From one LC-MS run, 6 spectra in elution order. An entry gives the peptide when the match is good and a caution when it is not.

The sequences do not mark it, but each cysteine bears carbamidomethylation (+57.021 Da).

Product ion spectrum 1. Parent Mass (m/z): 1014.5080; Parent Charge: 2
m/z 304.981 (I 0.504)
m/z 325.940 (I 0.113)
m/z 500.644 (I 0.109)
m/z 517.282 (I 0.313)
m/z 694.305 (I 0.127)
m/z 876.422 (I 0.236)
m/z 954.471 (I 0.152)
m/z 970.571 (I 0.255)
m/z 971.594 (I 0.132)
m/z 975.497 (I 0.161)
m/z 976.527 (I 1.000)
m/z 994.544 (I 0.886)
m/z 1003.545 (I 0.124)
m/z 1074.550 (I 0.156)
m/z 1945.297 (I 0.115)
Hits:
1. FLGPSDSHIVVASNSPCLK | 60%
2. anything else | 40%
Measured neutral mass: 2027.001 Da
Identified fragments:
m/z 517.282: y4
m/z 876.422: y8
m/z 954.471: b9
m/z 975.497: y9

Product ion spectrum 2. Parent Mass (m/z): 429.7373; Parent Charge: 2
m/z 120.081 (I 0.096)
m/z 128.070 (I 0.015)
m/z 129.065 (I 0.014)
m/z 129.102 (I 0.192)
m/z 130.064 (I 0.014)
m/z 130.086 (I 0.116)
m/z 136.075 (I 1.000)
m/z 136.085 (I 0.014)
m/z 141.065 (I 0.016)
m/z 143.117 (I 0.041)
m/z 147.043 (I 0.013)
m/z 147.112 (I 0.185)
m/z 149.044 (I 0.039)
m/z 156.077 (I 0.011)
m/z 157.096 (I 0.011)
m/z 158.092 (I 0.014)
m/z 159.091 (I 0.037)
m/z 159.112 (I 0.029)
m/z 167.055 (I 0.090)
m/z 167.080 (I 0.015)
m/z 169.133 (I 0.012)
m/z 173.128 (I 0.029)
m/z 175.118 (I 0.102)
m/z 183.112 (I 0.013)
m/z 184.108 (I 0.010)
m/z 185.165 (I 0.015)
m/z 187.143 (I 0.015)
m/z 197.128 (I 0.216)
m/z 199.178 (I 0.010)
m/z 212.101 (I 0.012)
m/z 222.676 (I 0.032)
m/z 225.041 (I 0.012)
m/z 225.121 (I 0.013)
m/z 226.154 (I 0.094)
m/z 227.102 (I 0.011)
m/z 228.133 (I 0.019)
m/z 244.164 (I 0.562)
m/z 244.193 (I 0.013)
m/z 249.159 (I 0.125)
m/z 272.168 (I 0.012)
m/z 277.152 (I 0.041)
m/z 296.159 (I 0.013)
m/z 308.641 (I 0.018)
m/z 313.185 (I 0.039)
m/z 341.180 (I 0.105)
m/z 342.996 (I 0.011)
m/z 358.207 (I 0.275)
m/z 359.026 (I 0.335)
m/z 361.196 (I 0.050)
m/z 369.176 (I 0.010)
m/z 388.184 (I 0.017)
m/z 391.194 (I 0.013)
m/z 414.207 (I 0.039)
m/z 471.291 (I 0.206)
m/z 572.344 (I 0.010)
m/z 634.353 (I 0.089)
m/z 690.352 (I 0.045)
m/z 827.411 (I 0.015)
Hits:
1. (pyro)-QLYLNPK | 99%
Precursor error: -5.4 ppm
Share of listed intensity explained: 71%
Organism: Mus musculus
Measured neutral mass: 857.460 Da
Identified fragments:
m/z 129.102: y1-18
m/z 130.086: y1-17
m/z 136.075: Imm-Y
m/z 147.112: y1
m/z 184.108: NP-28 internal
m/z 197.128: a2
m/z 212.101: NP internal
m/z 225.121: b2
m/z 226.154: y2-18
m/z 228.133: LN internal
m/z 244.164: y2
m/z 249.159: LY-28 internal
m/z 277.152: LY internal
m/z 341.180: y3-17
m/z 358.207: y3
m/z 388.184: b3
m/z 391.194: YLN internal
m/z 471.291: y4
m/z 634.353: y5

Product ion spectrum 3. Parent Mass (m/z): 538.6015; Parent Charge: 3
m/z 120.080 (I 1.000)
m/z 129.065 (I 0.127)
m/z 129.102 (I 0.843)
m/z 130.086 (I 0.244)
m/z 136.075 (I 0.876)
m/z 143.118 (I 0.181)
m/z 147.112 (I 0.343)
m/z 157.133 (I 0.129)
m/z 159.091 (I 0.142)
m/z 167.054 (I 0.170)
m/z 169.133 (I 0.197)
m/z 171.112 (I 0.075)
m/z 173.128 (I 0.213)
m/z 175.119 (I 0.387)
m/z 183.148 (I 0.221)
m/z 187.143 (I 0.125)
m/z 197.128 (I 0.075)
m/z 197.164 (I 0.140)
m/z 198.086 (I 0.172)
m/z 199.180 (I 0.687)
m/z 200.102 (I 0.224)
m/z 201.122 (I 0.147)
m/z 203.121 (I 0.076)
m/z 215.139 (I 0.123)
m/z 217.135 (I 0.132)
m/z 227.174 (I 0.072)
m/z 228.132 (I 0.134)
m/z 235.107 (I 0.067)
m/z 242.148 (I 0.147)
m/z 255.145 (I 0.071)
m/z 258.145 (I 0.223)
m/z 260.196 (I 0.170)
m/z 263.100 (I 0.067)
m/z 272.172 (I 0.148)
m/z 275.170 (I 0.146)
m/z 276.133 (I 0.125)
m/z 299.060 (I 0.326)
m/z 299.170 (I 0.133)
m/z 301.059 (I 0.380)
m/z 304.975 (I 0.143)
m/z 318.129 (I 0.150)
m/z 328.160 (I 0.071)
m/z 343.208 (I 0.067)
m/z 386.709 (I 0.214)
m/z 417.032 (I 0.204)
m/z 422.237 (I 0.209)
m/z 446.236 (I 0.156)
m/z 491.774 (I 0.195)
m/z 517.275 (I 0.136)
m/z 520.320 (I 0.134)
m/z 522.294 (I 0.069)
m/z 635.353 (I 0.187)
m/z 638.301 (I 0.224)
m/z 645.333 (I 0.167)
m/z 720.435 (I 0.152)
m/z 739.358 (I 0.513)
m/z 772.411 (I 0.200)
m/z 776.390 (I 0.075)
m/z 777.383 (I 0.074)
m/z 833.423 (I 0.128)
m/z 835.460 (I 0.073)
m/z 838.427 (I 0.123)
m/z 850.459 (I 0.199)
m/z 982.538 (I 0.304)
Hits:
1. FGIQAQMVTTDFQK | 99%
Precursor error: -5.7 ppm
Share of listed intensity explained: 33%
Organism: Mus musculus
Measured neutral mass: 1612.783 Da
Identified fragments:
m/z 120.080: Imm-F
m/z 129.102: y1-18
m/z 130.086: y1-17
m/z 147.112: y1
m/z 258.145: y2-17
m/z 275.170: y2
m/z 299.170: GIQ internal
m/z 318.129: TTD internal
m/z 328.160: QAQ internal
m/z 422.237: y3
m/z 446.236: b4
m/z 517.275: b5
m/z 645.333: b6
m/z 739.358: y6
m/z 838.427: y7

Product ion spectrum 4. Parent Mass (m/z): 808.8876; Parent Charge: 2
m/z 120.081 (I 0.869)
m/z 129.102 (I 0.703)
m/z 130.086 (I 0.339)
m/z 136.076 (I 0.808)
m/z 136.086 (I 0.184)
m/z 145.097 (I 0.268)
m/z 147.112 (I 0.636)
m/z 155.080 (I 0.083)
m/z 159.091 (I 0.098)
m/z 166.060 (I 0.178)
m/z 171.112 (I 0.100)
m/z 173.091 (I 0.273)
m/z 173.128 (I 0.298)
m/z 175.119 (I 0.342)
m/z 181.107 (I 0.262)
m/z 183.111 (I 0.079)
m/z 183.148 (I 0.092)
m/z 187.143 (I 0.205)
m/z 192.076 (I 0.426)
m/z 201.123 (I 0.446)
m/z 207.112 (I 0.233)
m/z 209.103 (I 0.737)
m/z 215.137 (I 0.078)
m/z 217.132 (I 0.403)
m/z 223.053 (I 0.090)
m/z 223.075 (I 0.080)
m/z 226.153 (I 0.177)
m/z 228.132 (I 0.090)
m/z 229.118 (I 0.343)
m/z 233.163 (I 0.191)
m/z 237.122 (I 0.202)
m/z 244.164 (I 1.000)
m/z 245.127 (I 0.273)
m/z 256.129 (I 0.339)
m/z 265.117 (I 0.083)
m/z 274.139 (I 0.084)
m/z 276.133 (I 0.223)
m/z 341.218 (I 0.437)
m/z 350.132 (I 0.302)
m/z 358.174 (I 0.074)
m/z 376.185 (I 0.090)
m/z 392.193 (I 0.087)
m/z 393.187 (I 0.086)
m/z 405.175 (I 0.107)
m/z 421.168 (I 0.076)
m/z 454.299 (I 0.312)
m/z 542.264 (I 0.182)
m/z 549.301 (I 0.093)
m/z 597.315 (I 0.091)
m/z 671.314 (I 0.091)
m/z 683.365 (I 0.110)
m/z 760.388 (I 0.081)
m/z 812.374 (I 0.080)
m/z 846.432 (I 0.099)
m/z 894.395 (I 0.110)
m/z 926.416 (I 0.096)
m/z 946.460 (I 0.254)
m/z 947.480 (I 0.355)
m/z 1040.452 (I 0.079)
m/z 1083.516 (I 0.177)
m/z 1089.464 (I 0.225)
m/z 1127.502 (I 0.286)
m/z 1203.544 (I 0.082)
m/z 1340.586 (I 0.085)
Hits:
1. YADALHWYSYSLK | 99%
Precursor error: -4.0 ppm
Share of listed intensity explained: 28%
Organism: Mus musculus
Measured neutral mass: 1615.761 Da
Identified fragments:
m/z 129.102: y1-18
m/z 130.086: y1-17
m/z 136.076: Imm-Y
m/z 147.112: y1
m/z 159.091: Imm-W
m/z 207.112: a2
m/z 350.132: b3
m/z 421.168: b4
m/z 542.264: y8^2
m/z 597.315: y5
m/z 671.314: b6
m/z 760.388: y6
m/z 946.460: y7
m/z 1083.516: y8
m/z 1089.464: b9-18

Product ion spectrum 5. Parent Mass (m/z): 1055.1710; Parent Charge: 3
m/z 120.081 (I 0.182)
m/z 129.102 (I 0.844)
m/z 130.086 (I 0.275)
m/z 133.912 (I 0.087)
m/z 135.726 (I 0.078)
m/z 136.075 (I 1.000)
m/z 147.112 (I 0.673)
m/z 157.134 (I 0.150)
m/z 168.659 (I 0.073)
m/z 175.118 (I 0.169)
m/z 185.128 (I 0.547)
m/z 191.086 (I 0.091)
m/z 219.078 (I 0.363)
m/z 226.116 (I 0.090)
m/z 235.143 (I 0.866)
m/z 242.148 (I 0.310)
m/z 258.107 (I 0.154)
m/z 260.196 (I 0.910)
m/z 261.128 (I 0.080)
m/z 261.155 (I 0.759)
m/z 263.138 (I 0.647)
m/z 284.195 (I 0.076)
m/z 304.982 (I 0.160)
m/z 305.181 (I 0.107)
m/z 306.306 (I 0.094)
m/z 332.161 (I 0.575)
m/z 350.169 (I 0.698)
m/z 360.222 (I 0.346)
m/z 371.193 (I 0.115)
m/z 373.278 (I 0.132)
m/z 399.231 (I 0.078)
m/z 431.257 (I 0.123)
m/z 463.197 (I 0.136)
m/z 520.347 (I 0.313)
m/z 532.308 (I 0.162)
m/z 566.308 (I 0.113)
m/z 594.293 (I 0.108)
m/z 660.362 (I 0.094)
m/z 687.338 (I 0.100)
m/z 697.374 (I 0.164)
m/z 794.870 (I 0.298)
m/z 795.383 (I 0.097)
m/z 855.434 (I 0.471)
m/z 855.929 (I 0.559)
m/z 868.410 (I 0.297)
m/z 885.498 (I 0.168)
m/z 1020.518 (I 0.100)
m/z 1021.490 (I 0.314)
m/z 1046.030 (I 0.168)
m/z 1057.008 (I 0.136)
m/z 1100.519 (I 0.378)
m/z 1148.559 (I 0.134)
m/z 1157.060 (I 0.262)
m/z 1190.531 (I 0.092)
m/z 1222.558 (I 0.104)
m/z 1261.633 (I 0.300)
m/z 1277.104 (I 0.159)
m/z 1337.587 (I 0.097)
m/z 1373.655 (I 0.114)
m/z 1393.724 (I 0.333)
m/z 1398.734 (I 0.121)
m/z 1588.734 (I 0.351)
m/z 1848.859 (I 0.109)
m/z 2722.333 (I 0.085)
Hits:
1. YVSMLQELSASQNENAHLQCSLQTAVNK | 99%
Precursor error: -5.1 ppm
Share of listed intensity explained: 59%
Organism: Mus musculus
Measured neutral mass: 3162.491 Da
Identified fragments:
m/z 129.102: y1-18
m/z 130.086: y1-17
m/z 136.075: Imm-Y
m/z 147.112: y1
m/z 191.086: SM-28 internal
m/z 219.078: SM internal
m/z 235.143: a2
m/z 242.148: LQ internal
m/z 258.107: QE internal
m/z 261.155: y2
m/z 263.138: b2
m/z 332.161: b3-18
m/z 350.169: b3
m/z 360.222: y3
m/z 371.193: LQE internal
m/z 431.257: y4
m/z 463.197: b4-18
m/z 532.308: y5
m/z 594.293: b5
m/z 660.362: y6
m/z 1020.518: y9
m/z 1021.490: y18^2
m/z 1057.008: y19^2
m/z 1100.519: y20^2
m/z 1148.559: y10
m/z 1157.060: y21^2
m/z 1261.633: y11
m/z 1277.104: y23-17^2
m/z 1398.734: y12

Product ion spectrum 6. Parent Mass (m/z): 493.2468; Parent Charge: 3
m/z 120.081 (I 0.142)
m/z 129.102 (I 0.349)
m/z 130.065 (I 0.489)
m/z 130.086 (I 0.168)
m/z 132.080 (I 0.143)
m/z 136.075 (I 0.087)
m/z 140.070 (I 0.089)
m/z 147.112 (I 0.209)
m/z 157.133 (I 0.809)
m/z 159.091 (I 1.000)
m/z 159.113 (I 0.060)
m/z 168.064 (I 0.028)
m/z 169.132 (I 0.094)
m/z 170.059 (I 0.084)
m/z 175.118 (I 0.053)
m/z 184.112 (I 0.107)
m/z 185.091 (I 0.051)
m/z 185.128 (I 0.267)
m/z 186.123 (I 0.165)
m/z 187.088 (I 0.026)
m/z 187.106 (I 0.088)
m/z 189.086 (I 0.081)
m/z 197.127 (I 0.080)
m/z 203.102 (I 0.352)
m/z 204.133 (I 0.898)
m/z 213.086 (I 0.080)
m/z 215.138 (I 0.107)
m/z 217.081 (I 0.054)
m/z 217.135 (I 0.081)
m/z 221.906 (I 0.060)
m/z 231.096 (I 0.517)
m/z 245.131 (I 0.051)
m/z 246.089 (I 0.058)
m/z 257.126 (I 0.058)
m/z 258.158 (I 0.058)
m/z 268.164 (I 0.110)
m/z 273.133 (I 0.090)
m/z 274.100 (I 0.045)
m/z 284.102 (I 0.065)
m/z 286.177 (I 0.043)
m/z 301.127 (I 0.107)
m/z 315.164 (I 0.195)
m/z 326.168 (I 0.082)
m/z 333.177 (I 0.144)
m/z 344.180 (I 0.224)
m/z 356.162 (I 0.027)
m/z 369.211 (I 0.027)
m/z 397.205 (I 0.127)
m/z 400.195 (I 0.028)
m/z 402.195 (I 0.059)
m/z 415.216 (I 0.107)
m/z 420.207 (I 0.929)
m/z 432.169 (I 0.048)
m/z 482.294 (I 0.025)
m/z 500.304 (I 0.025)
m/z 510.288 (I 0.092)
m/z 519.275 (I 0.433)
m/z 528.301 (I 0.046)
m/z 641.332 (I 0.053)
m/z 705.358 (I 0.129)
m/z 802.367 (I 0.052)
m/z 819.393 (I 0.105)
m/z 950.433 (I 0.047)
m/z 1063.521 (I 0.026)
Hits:
1. ALTELMNWVSEGK | 99%
Precursor error: -6.6 ppm
Share of listed intensity explained: 82%
Organism: Mus musculus
Measured neutral mass: 1476.719 Da
Identified fragments:
m/z 129.102: y1-18
m/z 130.086: y1-17
m/z 147.112: y1
m/z 157.133: a2
m/z 159.091: Imm-W
m/z 185.128: b2
m/z 186.123: y2-18
m/z 187.106: y2-17
m/z 189.086: SE-28 internal
m/z 197.127: LT-18 internal
m/z 203.102: TE-28 internal
m/z 204.133: y2
m/z 213.086: TE-18 internal
m/z 215.138: LT internal
m/z 217.081: SE internal
m/z 217.135: LM-28 internal
m/z 231.096: TE internal
m/z 245.131: LM internal
m/z 246.089: MN internal
m/z 268.164: b3-18
m/z 273.133: NW-28 internal
m/z 274.100: SEG internal
m/z 286.177: b3
m/z 301.127: NW internal
m/z 315.164: y3-18
m/z 333.177: y3
m/z 344.180: y6-18^2
m/z 397.205: b4-18
m/z 400.195: NWV internal
m/z 402.195: y4-18
m/z 415.216: b4
m/z 420.207: y4
m/z 432.169: MNW internal
m/z 500.304: a5
m/z 510.288: b5-18
m/z 519.275: y5
m/z 528.301: b5
m/z 641.332: b6-18
m/z 705.358: y6
m/z 802.367: y7-17
m/z 819.393: y7
m/z 950.433: y8
m/z 1063.521: y9

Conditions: The origin of the sample is Mus musculus. Sample conditions: material: male germ cells; fraction: fraction 4. Protease for the digest: trypsin. Tandem mass spectra were obtained on Q Exactive HF by means of HCD fragmentation.